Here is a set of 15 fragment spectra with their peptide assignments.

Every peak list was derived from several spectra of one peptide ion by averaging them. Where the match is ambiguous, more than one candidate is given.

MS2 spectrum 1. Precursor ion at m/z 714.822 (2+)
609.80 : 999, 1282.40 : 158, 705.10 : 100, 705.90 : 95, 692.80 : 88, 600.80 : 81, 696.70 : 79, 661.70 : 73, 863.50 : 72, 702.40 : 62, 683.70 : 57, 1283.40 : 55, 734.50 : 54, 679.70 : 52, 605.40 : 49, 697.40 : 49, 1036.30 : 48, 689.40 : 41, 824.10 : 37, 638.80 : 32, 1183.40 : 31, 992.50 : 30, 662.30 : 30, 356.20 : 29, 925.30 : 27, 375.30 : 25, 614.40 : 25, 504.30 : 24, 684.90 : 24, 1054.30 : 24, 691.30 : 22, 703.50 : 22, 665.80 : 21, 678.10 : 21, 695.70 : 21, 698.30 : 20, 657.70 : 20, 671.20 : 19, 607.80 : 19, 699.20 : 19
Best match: E(-18.01)VPEEEETEEVK, probability 0.99
Share of listed intensity explained: 61%
Taxon: Schizosaccharomyces pombe
Annotation: {"y3": 375.30, "y4": 504.30, "y10-H2O(2+)": 600.80, "y5": 605.40, "y10(2+)": 609.80, "y6": 734.50, "y7": 863.50, "b8": 925.30, "y8": 992.50, "b9-H2O": 1036.30, "b9": 1054.30, "b10": 1183.40, "b11": 1282.40, "b11 13C": 1283.40}

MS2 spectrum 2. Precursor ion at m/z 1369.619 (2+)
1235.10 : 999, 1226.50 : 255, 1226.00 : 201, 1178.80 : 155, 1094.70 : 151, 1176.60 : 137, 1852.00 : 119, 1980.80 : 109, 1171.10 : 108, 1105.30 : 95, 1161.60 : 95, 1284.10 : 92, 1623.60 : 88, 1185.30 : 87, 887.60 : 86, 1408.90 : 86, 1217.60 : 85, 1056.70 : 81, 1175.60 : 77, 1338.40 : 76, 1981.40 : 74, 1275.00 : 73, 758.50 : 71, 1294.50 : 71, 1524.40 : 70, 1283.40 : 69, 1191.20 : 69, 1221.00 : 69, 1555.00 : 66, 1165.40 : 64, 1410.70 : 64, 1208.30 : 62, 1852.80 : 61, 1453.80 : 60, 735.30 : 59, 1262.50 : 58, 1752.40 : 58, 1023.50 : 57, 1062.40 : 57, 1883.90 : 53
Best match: APHSNEVTEEAEDDVEVEEVFLPPG, probability 0.99
Share of listed intensity explained: 49%
Taxon: Schizosaccharomyces pombe
Annotation: {"b7": 735.30, "y7": 758.50, "y8": 887.60, "b10": 1094.70, "b20(2+)": 1105.30, "b11": 1165.40, "b21(2+)": 1178.80, "b22(2+)": 1235.10, "b12": 1294.50, "b14": 1524.40, "b15": 1623.60, "b17": 1852.00, "b17 13C": 1852.80, "b18": 1980.80}

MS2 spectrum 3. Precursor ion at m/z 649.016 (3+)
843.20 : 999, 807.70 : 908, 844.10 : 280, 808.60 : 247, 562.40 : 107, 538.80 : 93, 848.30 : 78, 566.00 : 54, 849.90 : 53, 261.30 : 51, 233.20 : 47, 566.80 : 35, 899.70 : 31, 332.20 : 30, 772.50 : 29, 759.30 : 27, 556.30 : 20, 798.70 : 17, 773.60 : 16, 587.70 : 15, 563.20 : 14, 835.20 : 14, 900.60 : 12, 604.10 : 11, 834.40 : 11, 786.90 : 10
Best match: FLAPTDRWWEGLVINK, probability 0.90
Share of listed intensity explained: 71%
Taxon: Schizosaccharomyces pombe
Annotation: {"a2": 233.20, "b3": 332.20, "y13(3+)": 538.80, "y14(3+)": 562.40, "y12(2+)": 759.30, "y7": 772.50, "y7 13C": 773.60, "y13(2+)": 807.70, "y14(2+) or b14(2+)": 843.20, "y15(2+)": 899.70}

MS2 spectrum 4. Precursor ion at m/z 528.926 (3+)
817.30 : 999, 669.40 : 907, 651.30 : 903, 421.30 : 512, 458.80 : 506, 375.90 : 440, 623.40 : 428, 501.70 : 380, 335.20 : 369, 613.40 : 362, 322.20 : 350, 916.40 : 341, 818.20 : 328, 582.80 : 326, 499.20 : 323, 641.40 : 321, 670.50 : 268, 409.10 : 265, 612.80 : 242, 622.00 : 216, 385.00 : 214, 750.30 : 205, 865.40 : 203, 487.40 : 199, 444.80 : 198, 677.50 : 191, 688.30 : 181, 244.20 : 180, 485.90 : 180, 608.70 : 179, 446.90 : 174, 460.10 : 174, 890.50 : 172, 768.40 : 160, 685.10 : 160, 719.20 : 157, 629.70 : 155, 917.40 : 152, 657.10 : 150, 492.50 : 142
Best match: C(+57.02)QNIWDVFTVFR, probability 0.90
Share of listed intensity explained: 52%
Taxon: Schizosaccharomyces pombe
Annotation: {"y2": 322.20, "y5(2+)": 335.20, "y6(2+)": 385.00, "b6(2+)": 409.10, "y3": 421.30, "b7(2+)": 458.80, "b4-NH3": 499.20, "b9(2+)": 582.80, "b10-H2O(2+)": 623.40, "y5": 669.40, "y5 13C": 670.50, "y6": 768.40, "b6": 817.30, "b6 13C": 818.20, "b7": 916.40, "b7 13C": 917.40}

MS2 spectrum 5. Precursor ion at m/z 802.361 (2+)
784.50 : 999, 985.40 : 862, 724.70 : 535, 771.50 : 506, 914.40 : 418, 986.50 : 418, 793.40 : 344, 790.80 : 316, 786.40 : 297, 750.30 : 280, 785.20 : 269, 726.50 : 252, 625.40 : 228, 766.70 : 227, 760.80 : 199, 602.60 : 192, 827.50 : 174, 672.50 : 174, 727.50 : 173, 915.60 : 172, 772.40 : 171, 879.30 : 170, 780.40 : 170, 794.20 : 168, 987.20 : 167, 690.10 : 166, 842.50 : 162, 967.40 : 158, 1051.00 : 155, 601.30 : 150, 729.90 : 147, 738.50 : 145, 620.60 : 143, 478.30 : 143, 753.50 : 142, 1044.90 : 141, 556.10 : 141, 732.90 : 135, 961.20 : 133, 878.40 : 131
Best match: GVTM(+15.99)DVASTTFESDK, probability 0.99
Share of listed intensity explained: 38%
Taxon: Schizosaccharomyces pombe
Annotation: {"y4": 478.30, "b6-H2O": 601.30, "y5": 625.40, "y13(2+)": 724.70, "y6": 726.50, "p-H2O(2+)": 793.40, "y7": 827.50, "b9": 878.40, "y8": 914.40, "y8 13C": 915.60, "y9": 985.40, "y9 13C": 986.50}

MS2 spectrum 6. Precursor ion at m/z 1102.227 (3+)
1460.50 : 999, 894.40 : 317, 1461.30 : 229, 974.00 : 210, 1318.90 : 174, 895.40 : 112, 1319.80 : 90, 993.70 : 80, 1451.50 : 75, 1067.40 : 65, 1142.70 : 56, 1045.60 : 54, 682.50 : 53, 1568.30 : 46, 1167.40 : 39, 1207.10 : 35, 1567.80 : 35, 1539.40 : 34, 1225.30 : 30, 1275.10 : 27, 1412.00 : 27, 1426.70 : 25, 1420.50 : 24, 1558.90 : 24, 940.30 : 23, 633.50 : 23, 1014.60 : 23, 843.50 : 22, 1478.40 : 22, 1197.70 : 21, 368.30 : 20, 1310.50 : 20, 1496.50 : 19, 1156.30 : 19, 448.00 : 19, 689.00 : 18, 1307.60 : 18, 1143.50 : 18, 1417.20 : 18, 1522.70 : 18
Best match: AVGSAPSVSTDLNNILDDDNSILVPDLSAHVR, probability 0.90
Share of listed intensity explained: 70%
Taxon: Schizosaccharomyces pombe
Annotation: {"b5-H2O": 368.30, "y6": 682.50, "y8": 894.40, "y8 13C": 895.40, "y17(2+)": 940.30, "y27(3+)": 974.00, "y9": 993.70, "b12-H2O": 1067.40, "y21(2+)": 1167.40, "y23(2+)": 1275.10, "y24(2+)": 1318.90, "b15": 1426.70, "y27(2+)": 1460.50, "y29(2+)": 1539.40, "y30-H2O(2+)": 1558.90, "y30(2+)": 1567.80}

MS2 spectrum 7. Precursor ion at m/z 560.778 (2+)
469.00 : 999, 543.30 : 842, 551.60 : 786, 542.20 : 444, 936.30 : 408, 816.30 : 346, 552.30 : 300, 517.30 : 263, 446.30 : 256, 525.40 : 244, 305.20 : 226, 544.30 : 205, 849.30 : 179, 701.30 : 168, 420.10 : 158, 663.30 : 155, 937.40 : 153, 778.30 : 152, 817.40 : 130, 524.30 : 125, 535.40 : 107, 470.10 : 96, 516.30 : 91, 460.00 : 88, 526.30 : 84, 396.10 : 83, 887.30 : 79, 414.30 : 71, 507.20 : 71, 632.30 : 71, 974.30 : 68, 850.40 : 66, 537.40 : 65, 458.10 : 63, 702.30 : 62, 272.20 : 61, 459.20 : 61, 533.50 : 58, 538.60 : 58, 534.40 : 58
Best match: ALSADKDDASK, probability 0.99
Share of listed intensity explained: 57%
Taxon: Schizosaccharomyces pombe
Annotation: {"b3": 272.20, "y3": 305.20, "y4": 420.10, "b5": 458.10, "y9(2+)": 469.00, "y10-H2O(2+)": 516.30, "y10(2+)": 525.40, "p-H2O(2+)": 551.60, "y6": 663.30, "b7": 701.30, "b7 13C": 702.30, "y7": 778.30, "b8": 816.30, "b8 13C": 817.40, "y8": 849.30, "y8 13C": 850.40, "b9": 887.30, "y9": 936.30, "y9 13C": 937.40, "b10": 974.30}

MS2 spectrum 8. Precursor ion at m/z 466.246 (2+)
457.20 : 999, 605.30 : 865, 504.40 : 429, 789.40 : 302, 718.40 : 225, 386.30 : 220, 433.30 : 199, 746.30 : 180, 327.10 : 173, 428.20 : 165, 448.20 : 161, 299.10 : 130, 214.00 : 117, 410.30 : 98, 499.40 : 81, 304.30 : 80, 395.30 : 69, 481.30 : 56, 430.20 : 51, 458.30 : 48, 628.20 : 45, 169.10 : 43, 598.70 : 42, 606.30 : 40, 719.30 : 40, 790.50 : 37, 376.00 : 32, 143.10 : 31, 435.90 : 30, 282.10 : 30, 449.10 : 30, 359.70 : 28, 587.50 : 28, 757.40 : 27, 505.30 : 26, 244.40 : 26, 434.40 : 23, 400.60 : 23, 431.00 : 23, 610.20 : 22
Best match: AAALTAEER, probability 0.99
Share of listed intensity explained: 83%
Taxon: Schizosaccharomyces pombe
Annotation: {"b2": 143.10, "b3": 214.00, "y2": 304.30, "b4": 327.10, "y6(2+)": 359.70, "y7-H2O(2+)": 386.30, "y7(2+)": 395.30, "b5-H2O": 410.30, "b5": 428.20, "y3": 433.30, "y3 13C": 434.40, "p-H2O(2+)": 457.20, "b6-H2O": 481.30, "b6": 499.40, "y4": 504.40, "y4 13C": 505.30, "y5": 605.30, "y5 13C": 606.30, "b7-H2O": 610.20, "b7": 628.20, "y6": 718.40, "y6 13C": 719.30, "b8": 757.40, "y7": 789.40, "y7 13C": 790.50}

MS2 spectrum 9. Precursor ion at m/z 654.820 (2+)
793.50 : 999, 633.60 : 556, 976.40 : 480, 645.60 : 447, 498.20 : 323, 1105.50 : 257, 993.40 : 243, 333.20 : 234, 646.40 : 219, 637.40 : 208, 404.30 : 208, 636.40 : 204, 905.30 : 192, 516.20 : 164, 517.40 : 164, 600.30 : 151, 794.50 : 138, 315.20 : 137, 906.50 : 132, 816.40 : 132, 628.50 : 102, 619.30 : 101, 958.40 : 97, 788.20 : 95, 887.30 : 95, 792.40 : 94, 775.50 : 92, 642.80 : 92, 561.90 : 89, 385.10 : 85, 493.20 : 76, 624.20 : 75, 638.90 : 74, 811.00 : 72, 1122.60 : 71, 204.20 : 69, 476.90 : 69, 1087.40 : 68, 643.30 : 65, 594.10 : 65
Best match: DAESIFELAEGK, probability 0.99
Share of listed intensity explained: 61%
Taxon: Schizosaccharomyces pombe
Annotation: {"y2": 204.20, "y3": 333.20, "b4-H2O": 385.10, "y4": 404.30, "b5-H2O": 498.20, "b5": 516.20, "y10(2+)": 561.90, "p-H2O(2+)": 645.60, "y7-H2O": 775.50, "b7": 792.40, "y7": 793.50, "y7 13C": 794.50, "b8-H2O": 887.30, "b8": 905.30, "b9-H2O": 958.40, "b9": 976.40, "y9": 993.40, "b10-H2O": 1087.40, "b10": 1105.50, "y10": 1122.60}

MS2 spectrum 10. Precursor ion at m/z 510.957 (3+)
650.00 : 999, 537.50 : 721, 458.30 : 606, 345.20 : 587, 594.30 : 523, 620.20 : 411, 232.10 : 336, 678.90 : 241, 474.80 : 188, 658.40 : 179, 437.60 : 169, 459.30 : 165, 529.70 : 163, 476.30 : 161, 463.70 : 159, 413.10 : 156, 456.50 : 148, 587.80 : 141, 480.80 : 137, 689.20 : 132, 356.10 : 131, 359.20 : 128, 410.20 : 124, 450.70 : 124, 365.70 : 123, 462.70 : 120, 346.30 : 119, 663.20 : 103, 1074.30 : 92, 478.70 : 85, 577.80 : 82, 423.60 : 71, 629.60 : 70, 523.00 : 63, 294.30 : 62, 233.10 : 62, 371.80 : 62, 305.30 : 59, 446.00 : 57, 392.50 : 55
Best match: ETM(+15.99)PLTLASLIIGR, probability 0.99
Share of listed intensity explained: 62%
Taxon: Schizosaccharomyces pombe
Annotation: {"y2": 232.10, "y3": 345.20, "y7(2+)": 365.70, "b8(2+)": 437.60, "y4": 458.30, "y4 13C": 459.30, "b9(2+)": 480.80, "b10(2+)": 537.50, "y11(2+)": 577.80, "b11(2+)": 594.30, "b12(2+)": 650.00, "y6": 658.40, "b13(2+)": 678.90, "b6": 689.20}

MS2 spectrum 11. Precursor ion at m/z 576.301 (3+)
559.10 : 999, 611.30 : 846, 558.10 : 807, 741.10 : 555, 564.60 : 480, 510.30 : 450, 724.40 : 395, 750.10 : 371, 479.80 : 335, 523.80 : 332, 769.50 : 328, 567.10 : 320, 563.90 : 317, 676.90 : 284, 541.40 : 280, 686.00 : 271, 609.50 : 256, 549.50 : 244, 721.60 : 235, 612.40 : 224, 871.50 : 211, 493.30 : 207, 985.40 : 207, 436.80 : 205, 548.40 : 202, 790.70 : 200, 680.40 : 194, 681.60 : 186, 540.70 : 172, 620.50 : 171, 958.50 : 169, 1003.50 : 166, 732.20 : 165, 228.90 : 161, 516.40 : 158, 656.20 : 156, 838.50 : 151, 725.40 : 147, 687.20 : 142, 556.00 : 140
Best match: DLQLDAISFLTYAEK, probability 0.99
Share of listed intensity explained: 51%
Taxon: Schizosaccharomyces pombe
Annotation: {"y8(2+)": 479.80, "y4-NH3 or b9-H2O(2+)": 493.30, "y4": 510.30, "b10(2+)": 559.10, "b11(2+)": 609.50, "y5": 611.30, "y5 13C": 612.40, "y11-H2O(2+)": 620.50, "y12-H2O(2+)": 676.90, "y12(2+)": 686.00, "y6": 724.40, "y6 13C": 725.40, "y13(2+)": 750.10, "b7": 769.50, "b8-H2O": 838.50, "y7": 871.50, "y8": 958.50, "b9": 1003.50}

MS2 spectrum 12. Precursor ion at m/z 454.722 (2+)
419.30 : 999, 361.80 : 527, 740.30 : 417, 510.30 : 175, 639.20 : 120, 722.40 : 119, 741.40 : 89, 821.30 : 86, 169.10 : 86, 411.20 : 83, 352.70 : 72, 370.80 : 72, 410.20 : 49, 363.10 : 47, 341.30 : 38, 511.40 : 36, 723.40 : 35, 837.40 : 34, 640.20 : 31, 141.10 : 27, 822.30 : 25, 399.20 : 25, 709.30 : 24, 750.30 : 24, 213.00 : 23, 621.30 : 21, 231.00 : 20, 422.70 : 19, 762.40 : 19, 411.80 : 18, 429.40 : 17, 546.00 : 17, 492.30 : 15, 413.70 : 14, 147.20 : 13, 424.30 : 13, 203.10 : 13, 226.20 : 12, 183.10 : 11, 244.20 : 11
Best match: APTEFSEK, probability 0.99
Share of listed intensity explained: 82%
Taxon: Schizosaccharomyces pombe
Annotation: {"a2": 141.10, "b2": 169.10, "y6-H2O(2+)": 361.80, "y3": 363.10, "y6(2+)": 370.80, "b4": 399.20, "y7-H2O(2+)": 410.20, "y7(2+)": 419.30, "y4": 510.30, "y4 13C": 511.40, "y5-H2O": 621.30, "y5": 639.20, "y5 13C": 640.20, "y6-H2O": 722.40, "y6": 740.30, "y6 13C": 741.40, "y7": 837.40}

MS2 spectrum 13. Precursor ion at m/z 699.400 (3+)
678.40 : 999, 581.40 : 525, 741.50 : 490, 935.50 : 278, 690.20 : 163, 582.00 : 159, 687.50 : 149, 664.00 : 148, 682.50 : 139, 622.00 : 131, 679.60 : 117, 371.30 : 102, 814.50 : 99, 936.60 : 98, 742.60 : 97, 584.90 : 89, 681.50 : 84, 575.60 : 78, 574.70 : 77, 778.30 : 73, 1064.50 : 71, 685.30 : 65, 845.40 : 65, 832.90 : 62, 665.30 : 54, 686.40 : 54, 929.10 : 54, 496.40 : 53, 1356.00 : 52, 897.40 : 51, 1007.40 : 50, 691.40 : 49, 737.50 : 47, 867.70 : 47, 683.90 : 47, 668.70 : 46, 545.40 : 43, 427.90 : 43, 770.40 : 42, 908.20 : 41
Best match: ALSDLAHNIPPLLPVIQER, probability 0.90
Share of listed intensity explained: 61%
Taxon: Schizosaccharomyces pombe
Annotation: {"y6(2+)": 371.30, "y7(2+)": 427.90, "y4": 545.40, "y10(2+)": 581.40, "b12(2+)": 622.00, "b13(2+)": 678.40, "b7-H2O": 690.20, "y6": 741.50, "y6 13C": 742.60, "b16(2+)": 832.90, "b9": 935.50, "b9 13C": 936.60, "y9": 1064.50, "b13": 1356.00}

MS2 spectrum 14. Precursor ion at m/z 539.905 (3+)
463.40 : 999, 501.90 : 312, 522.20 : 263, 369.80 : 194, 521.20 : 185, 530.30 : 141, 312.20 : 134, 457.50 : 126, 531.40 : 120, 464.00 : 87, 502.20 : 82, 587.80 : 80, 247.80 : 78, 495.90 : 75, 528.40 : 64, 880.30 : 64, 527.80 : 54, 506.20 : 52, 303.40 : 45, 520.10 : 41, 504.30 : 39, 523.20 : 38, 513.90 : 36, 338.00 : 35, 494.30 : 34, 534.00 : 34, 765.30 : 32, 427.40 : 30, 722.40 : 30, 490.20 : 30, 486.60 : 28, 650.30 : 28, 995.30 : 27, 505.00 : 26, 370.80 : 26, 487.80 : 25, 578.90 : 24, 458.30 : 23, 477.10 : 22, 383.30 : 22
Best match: DDGRPSHDDEYRR, probability 0.99
Share of listed intensity explained: 57%
Taxon: Schizosaccharomyces pombe
Annotation: {"y3(2+)": 247.80, "y4(2+)": 312.20, "y5(2+) or b10-H2O(3+)": 369.80, "b7(2+)": 383.30, "y11(3+)": 463.40, "y3": 494.30, "y12(3+)": 501.90, "y8-H2O(2+)": 530.30, "y9(2+)": 587.80, "b12(2+)": 722.40, "b7": 765.30, "b8": 880.30, "b9": 995.30}

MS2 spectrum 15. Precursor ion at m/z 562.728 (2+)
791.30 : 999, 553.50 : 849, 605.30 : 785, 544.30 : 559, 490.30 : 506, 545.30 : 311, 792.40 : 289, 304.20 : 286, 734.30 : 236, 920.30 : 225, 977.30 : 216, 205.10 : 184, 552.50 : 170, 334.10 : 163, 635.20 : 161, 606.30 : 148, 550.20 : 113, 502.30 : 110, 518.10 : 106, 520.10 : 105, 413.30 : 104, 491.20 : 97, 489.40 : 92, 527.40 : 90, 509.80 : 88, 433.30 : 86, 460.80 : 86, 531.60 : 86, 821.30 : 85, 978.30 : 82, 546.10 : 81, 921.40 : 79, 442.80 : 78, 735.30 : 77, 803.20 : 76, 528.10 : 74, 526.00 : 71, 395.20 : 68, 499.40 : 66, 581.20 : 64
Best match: FGEGEDGEER, probability 0.99
Share of listed intensity explained: 73%
Taxon: Schizosaccharomyces pombe
Annotation: {"b2": 205.10, "y2": 304.20, "b3": 334.10, "y3": 433.30, "y8(2+)": 460.80, "y9(2+)": 489.40, "y4": 490.30, "y4 13C": 491.20, "b5": 520.10, "p-H2O(2+)": 553.50, "y5": 605.30, "y5 13C": 606.30, "b6": 635.20, "y6": 734.30, "y6 13C": 735.30, "y7": 791.30, "y7 13C": 792.40, "b8-H2O": 803.20, "b8": 821.30, "y8": 920.30, "y8 13C": 921.40, "y9": 977.30, "y9 13C": 978.30}

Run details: The sample was obtained from Schizosaccharomyces pombe. How were the ions fragmented? By CID. Fragments were measured at unit resolution, so match them within 0.5 m/z.